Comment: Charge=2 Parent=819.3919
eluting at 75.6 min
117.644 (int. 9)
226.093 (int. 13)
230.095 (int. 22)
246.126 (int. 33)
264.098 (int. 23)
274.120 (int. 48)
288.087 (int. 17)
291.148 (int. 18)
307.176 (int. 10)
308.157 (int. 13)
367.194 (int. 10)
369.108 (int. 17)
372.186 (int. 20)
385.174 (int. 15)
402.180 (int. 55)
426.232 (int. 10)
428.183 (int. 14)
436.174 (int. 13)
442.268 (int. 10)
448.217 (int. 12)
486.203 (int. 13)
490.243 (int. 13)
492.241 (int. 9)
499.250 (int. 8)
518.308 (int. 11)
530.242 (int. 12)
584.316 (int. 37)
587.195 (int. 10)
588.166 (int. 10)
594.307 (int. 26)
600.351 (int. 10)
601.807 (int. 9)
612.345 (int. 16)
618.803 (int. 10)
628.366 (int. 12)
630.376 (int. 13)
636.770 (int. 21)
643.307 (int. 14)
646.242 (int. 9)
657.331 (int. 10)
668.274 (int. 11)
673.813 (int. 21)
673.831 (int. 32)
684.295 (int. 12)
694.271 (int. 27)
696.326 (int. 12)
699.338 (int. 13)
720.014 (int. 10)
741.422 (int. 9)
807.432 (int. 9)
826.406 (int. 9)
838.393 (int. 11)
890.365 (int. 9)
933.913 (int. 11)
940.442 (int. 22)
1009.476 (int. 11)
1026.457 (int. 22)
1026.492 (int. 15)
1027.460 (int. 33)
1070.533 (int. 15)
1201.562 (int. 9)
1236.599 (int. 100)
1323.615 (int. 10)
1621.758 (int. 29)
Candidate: C[+57.0215]LQPISTSFNEWR
Est. probability: 99%
Calculated mass: 1636.7668 Da
Protein: Tryptophan--tRNA ligase, mitochondrial (msw1, O42875)
Position in protein: 312-324
Taxon: Schizosaccharomyces pombe
Neutral mass: 1636.769 Da
Peak assignments:
246.126 → a2
274.120 → b2
402.180 → b3
426.232 → int(QPIS)
490.243 → y3
594.307 → b5-H2O
618.803 → y10^2
673.831 → y11-H2O^2
699.338 → b6
838.393 → y6
1026.457 → y8
1236.599 → y10

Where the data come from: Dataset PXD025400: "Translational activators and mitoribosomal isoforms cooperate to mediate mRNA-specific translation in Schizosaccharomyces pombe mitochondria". Organism of origin: Schizosaccharomyces pombe 927. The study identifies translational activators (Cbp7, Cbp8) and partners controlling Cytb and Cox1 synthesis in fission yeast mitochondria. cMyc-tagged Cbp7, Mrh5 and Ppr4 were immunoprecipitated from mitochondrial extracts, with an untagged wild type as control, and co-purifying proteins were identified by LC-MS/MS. Conditions of this sample: material: mitochondria; extract: anti-cMyc immunoprecipitate. Digestion of the proteins employed trypsin. MS used: timsTOF Pro.